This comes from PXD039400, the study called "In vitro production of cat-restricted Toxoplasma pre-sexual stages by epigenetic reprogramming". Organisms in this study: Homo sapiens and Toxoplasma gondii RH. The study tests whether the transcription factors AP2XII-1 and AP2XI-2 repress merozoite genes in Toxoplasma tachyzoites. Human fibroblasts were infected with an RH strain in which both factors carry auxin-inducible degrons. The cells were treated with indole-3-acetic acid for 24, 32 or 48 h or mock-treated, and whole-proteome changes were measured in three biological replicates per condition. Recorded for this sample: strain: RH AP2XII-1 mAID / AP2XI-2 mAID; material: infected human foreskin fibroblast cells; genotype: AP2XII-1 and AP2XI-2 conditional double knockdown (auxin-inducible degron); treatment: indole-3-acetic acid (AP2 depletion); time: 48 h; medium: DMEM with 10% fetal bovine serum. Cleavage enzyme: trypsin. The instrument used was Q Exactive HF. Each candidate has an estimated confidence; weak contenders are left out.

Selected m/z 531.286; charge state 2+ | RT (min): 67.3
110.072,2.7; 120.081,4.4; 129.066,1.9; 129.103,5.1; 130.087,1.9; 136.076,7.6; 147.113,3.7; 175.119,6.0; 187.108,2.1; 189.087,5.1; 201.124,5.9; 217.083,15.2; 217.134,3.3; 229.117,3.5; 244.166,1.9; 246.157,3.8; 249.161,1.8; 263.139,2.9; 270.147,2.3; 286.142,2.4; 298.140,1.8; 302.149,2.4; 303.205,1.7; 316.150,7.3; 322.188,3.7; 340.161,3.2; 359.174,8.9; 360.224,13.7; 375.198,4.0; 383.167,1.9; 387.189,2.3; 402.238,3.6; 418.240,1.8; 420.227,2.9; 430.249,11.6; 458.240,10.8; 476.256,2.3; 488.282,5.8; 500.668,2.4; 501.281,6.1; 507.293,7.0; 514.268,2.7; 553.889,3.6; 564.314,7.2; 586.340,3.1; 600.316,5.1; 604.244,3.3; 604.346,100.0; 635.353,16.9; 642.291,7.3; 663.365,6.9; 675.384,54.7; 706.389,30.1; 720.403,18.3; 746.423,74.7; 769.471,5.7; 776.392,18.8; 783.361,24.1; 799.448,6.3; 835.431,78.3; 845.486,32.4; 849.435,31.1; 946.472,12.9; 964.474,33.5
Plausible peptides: {"TDVAAPFGGVK": "99%"}
Modified residues: none
Elemental formula: C48H76N12O15
Bonds covered: 8 of 10
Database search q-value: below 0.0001
Order not fixed by the main ion series: T1-D2, G9-V10
Matched peaks: 120.081: Imm-F; 129.103: y1-H2O; 130.087: y1-NH3; 147.113: y1; 189.087: a2; 217.083: b2; 286.142: internal DVA; 298.140: b3-H2O; 302.149: internal PFG; 303.205: y3; 316.150: b3; 359.174: internal PFGG; 360.224: y4; 387.189: b4; 458.240: internal PFGGV; 507.293: y5; 604.346: y6; 675.384: y7; 746.423: y8; 845.486: y9